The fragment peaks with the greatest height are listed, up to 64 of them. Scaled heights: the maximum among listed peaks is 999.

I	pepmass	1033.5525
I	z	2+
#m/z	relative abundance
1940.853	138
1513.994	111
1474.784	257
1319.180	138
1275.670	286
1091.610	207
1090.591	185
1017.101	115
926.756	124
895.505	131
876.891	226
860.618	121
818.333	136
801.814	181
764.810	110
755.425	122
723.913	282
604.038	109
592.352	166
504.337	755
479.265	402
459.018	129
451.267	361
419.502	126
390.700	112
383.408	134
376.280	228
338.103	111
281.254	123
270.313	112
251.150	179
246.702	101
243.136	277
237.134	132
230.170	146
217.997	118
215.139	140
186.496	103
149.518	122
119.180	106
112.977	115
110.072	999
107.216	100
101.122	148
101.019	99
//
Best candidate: EIVHIQAGQC[Propionamide]GNQIGAK[TMT6plex]
Match confidence: 40%
Also possible: EIVHLQAGQC[Propionamide]GNQIGAK[TMT6plex] - 40%
The I/L forms fit the peaks equally well.
Ion assignments under the best match: 110.072 -> H immonium | 215.139 -> a2 | 230.170 -> intact tag | 237.134 -> int. VH | 243.136 -> b2 | 251.150 -> int. HI | 376.280 -> y1 | 451.267 -> a4 | 479.265 -> b4 | 504.337 -> y3 | 592.352 -> b5 | 1090.591 -> y8 | 1275.670 -> y10 | 1474.784 -> y12

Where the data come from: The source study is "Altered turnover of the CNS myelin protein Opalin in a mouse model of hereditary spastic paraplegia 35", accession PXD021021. The origin of the sample is Mus musculus. Recorded for this sample: material: brain myelin; mixed conditions: wild type and FA2H knockout at 6, 13 and 17 months. Protease for the digest: trypsin. The spectra were recorded on LTQ Orbitrap Velos. Note that fragments of known charge are reported as if singly charged.